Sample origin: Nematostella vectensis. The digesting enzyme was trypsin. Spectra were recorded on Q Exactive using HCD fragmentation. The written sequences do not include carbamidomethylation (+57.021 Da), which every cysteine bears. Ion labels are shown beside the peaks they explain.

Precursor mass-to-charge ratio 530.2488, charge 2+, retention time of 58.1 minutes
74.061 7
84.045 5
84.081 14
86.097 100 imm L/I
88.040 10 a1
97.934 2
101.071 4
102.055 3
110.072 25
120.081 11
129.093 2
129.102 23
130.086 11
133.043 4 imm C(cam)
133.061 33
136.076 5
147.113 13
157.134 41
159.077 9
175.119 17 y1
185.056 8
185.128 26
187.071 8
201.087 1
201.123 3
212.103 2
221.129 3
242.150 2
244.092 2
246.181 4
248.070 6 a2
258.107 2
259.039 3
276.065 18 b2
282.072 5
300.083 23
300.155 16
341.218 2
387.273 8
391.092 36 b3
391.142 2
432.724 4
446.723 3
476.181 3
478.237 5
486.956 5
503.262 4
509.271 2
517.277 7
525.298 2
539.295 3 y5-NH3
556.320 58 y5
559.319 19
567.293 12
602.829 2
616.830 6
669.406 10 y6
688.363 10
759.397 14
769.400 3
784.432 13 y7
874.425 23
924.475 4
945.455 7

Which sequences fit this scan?
1. DCDIPNVAR | firm, 99%

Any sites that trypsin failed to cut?
None present.

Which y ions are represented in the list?
y1, y5, y6 and y7.